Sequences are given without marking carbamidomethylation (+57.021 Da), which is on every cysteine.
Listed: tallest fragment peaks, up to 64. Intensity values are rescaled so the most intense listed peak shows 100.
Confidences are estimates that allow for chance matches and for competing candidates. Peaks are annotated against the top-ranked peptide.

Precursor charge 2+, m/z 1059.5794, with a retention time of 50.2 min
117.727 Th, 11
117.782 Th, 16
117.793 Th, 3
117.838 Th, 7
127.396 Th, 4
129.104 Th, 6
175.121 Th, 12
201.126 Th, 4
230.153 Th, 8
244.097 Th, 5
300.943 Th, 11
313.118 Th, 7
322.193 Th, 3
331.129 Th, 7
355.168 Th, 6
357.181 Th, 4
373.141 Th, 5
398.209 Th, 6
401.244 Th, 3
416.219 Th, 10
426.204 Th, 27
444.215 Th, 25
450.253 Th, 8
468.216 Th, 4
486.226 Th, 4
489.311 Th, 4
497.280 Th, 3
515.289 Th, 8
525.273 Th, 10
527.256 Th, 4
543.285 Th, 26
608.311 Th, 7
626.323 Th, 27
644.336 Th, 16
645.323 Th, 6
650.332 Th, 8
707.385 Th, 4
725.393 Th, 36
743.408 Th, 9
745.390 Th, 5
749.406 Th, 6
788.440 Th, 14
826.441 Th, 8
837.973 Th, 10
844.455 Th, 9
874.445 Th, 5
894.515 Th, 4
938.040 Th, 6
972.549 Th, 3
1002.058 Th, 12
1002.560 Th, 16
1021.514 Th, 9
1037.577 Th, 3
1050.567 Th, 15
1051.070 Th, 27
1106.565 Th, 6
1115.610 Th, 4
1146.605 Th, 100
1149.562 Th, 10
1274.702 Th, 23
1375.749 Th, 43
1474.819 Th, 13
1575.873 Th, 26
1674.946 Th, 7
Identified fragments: y_1 = 175.121, y_2 = 322.193, y_3 = 450.253, y_5 = 650.332, y_6 = 749.406, y_10 = 1146.605, y_11 = 1274.702, y_12 = 1375.749, y_13 = 1474.819, y_14 = 1575.873, y_14^2+ = 788.440, y_15 = 1674.946, y_15^2+ = 837.973, y_16^2+ = 894.515, y_17^2+ = 938.040, y_19^2+ = 1002.058, b_3 = 244.097, b_4 = 331.129, b_5 = 444.215, b_6 = 543.285, b_7 = 644.336, b_8 = 743.408, b_9 = 844.455, b_10 = 972.549, b_4-18 = 313.118, b_5-18 = 426.204, b_6-18 = 525.273, b_7-18 = 626.323, b_8-18 = 725.393, b_9-18 = 826.441, a_5 = 416.219, a_6 = 515.289, precursor-18^2+ = 1050.567, precursor-17^2+ = 1051.070, SL internal = 201.126, TK internal = 230.153, PNSV internal = 398.209, SLVT internal = 401.244, PNSVV internal = 497.280, y_19^2+ M+1 = 1002.560
Peptide call: N[Deamidated]GASLVTVTKPNSVVAEQFR
Conf.: confident, 99%
Other possibilities: none close
Elemental formula: C92H152N26O31
Theoretical neutral mass: 2117.1117 Da
Error: +15.4 ppm
Intensity explained: 81%
Bond coverage: 14 of 19
Protein's organism: Carnobacterium maltaromaticum
Measured neutral mass: 2117.144 Da
Stretches of unproven order: G2-A3, P11-V14, A16-E17

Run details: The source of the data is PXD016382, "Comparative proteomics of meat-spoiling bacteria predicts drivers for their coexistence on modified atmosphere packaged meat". Experimental condition: material: bacterial cells; medium: meat simulation medium; time: exponential growth phase. For digestion, trypsin was used. The peptide ions were fragmented by HCD; the mass spectrometer was Q Exactive HF-X.